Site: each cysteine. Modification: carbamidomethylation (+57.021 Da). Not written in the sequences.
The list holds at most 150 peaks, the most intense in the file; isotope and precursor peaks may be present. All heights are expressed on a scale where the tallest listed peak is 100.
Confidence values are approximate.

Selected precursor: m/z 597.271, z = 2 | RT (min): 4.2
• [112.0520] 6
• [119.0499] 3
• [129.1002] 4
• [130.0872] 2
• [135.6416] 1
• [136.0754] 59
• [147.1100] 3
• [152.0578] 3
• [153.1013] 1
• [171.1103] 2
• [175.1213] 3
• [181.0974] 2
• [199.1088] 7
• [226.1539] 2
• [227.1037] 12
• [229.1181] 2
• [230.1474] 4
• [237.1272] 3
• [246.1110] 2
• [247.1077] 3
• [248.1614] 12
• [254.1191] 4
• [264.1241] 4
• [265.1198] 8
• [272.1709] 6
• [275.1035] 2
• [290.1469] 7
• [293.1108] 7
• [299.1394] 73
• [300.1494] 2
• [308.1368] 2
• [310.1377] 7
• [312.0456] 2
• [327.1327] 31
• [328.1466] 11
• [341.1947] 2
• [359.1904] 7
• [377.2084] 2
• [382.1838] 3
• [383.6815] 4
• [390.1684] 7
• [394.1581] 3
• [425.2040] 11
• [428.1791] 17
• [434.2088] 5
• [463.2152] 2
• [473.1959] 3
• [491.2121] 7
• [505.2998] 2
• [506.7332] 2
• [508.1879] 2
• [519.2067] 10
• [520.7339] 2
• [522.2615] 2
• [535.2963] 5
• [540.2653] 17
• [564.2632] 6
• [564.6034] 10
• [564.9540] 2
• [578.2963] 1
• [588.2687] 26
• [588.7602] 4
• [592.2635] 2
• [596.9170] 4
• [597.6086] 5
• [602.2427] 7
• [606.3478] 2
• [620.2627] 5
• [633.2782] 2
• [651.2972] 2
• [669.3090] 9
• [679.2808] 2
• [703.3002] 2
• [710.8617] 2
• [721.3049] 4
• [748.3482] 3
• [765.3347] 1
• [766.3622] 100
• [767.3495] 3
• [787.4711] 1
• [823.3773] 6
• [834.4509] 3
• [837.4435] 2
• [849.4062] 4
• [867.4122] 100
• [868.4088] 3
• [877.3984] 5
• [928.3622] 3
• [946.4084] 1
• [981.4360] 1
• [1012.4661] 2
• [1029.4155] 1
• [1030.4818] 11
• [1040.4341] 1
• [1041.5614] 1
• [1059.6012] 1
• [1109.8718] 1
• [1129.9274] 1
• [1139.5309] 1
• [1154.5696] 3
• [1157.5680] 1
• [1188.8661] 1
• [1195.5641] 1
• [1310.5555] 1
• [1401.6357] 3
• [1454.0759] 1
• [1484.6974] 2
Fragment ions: 147.1100 y1, 248.1614 y2, 377.2084 y3, 540.2653 y4, 669.3090 y5, 766.3622 y6, 383.6815 y6++, 867.4122 y7, 434.2088 y7++, 1030.4818 y8, 327.1327 b2, 428.1791 b3, 130.0872 y1-NH3, 230.1474 y2-H2O, 359.1904 y3-H2O, 522.2615 y4-H2O, 651.2972 y5-H2O, 748.3482 y6-H2O, 849.4062 y7-H2O, 425.2040 y7-H2O++, 1012.4661 y8-H2O, 506.7332 y8-H2O++, 928.3622 b7-H2O, 1029.4155 b8-H2O, 299.1394 a2, 588.2687 precursor-H2O++, 588.7602 precursor-NH3++, 181.0974 int TP-H2O, 199.1088 int TP, 227.1037 int PE, 247.1077 int YT-H2O, 265.1198 int YT, 275.1035 int EY-H2O, 293.1108 int EY, 390.1684 int PEY, 394.1581 int YET, 491.2121 int YTPE, 519.2067 int PEYE, 136.0754 immonium Y, 868.4088 y7 13C
Top candidate: YYTPEYETK (prob. 99%)
Mods: none | Chemical formula: C56H76N10O19 | Calculated monoisotopic mass: 1192.5288 Da | Intensity explained: 76% | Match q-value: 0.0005 | Peptide ends: one end was not made by the enzyme

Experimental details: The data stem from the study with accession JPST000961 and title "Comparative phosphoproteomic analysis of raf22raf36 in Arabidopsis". Taxon: Arabidopsis thaliana. The protease here was trypsin. Instrument of acquisition: TripleTOF 5600.